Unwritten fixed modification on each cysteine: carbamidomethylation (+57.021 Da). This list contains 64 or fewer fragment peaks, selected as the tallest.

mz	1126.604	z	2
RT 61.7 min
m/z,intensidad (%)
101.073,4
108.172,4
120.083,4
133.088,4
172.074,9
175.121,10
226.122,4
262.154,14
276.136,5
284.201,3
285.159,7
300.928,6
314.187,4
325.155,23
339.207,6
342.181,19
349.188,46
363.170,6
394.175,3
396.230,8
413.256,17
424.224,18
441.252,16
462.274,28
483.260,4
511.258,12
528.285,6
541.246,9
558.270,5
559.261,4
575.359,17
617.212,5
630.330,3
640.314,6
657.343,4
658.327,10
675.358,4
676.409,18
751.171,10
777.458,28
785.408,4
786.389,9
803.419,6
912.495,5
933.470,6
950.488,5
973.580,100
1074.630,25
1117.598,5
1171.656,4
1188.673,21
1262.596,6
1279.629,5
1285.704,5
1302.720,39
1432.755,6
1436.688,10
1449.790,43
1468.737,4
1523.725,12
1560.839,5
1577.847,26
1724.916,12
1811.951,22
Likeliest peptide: GNLGVSFQFNNTPVTTLLSSR
ID confidence: 99%
Mods: none | Formula: C99H158N28O32 | Theoretical neutral mass: 2251.1597 Da | Intensity explained: 83% | Bond coverage: 18 of 20 | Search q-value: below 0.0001 | Protein: ABC transporter permease (CKN69_08175, A0A2R7ZZY5) | Protein's organism: Carnobacterium divergens | Residues whose order the peaks leave open: G1-N2, P13-V14
Peak identities:
973.580 → y9
349.188 → y3
1449.790 → y13
1302.720 → y12
777.458 → y7
462.274 → y4
1577.847 → y14
1074.630 → y10
325.155 → b4-NH3
1811.951 → y16
1188.673 → y11
342.181 → b4
676.409 → y6
424.224 → b5-NH3
575.359 → y5
413.256 → a5
441.252 → b5
262.154 → y2
1724.916 → y15
511.258 → b6-NH3
658.327 → b7-NH3
175.121 → y1
172.074 → b2
786.389 → b8-NH3
285.159 → b3
363.170 → int. SFQ
528.285 → b6
1432.755 → y13-NH3
803.419 → b8
1262.596 → b12-NH3
1117.598 → parent-H2O^2
1279.629 → b12
276.136 → int. FQ
950.488 → b9
120.083 → Imm-F
314.187 → a4
657.343 → b7-H2O
1171.656 → y11-NH3
101.073 → Imm-Q
675.358 → b7
785.408 → b8-H2O

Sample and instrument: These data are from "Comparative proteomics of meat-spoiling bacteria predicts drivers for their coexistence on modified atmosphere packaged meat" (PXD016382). Conditions of this sample: material: bacterial cells; medium: meat simulation medium; time: exponential growth phase. Peptides were produced with trypsin as the protease. Precursors were fragmented using HCD; instrument: Q Exactive HF-X.